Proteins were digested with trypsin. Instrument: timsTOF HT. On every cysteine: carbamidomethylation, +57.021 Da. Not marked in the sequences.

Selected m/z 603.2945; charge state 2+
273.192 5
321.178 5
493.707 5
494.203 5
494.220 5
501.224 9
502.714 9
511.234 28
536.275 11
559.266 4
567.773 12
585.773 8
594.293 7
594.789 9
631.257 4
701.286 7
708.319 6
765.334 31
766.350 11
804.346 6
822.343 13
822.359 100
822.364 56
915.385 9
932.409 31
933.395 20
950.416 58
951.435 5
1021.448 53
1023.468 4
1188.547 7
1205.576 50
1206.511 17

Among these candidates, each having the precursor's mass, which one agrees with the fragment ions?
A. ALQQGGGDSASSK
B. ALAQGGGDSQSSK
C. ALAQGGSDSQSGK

Answer: B (ALAQGGGDSQSSK). Matched b and y ions stand at 6 for A, 9 for B and 7 for C.

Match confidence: almost certain, 99%
Fragment assignments: y9 (822.359); y10 (950.416); y11 (1021.448); parent (1205.576); y10-H2O (932.409); y8 (765.334); y11²⁺ (511.234); y10-NH3 (933.395); y12²⁺ (567.773); y5 (536.275); y11-NH3²⁺ (502.714); parent-NH3²⁺ (594.789); parent-H2O²⁺ (594.293); y9-H2O (804.346); y7 (708.319); y3 (321.178); y12-NH3²⁺ (559.266)